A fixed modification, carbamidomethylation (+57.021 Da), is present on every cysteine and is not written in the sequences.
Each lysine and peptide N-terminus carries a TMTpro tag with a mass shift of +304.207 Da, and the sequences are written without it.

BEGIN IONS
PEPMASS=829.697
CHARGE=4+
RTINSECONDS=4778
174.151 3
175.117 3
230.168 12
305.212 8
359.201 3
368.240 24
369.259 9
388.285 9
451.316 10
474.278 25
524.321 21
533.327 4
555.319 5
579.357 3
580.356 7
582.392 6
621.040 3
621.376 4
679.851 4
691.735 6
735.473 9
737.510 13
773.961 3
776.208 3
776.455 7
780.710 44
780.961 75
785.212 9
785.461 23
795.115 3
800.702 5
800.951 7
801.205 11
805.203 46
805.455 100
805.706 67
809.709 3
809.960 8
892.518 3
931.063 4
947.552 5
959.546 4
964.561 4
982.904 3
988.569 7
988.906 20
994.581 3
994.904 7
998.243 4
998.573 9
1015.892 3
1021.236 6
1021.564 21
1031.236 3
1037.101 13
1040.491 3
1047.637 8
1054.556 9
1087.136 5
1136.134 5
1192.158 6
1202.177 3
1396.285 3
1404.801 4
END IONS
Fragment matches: [(451.32, "y1"), (735.47, "y3"), (368.24, "y3++"), (947.55, "y5"), (474.28, "y5++"), (737.51, "b1"), (369.26, "b1++"), (931.06, "y10-H3PO4++"), (988.57, "y11-H3PO4++"), (1037.10, "y12-H3PO4++"), (1047.64, "b5-H3PO4"), (524.32, "b5-H3PO4++"), (1136.13, "b12-H3PO4++"), (805.20, "parent-H3PO4++++"), (305.21, "cleaved tag"), (805.46, "parent-H3PO4++++ iso1"), (805.71, "parent-H3PO4++++ iso2")]
Leading candidate: KPSGS(+79.97)PDLWKLS(+79.97)PDQRK (confidence 80%); KPS(+79.97)GSPDLWKLS(+79.97)PDQRK (confidence 10%)
The peaks do not settle the modification site.
Protein: Chromosome alignment-maintaining phosphoprotein 1 (CHAMP1, Q96JM3) | Position in protein: 441-457 | Precursor neutral mass: 3314.759 Da

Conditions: Organisms in this study: Homo sapiens and Bos taurus. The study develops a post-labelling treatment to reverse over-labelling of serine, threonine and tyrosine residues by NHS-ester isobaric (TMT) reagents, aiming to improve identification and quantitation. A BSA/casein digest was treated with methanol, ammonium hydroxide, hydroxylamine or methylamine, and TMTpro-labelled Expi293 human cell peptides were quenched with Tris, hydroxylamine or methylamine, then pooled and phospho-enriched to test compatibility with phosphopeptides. Sample conditions: strain: Expi293; material: cell line tryptic peptides; treatment: pooled quench conditions; extract: phosphopeptide enriched (Zr IMAC); pooled channels: Tris, hydroxylamine, methylamine quench. Protease used: trypsin. Instrument used: Orbitrap Ascend. Fragmentation used: HCD.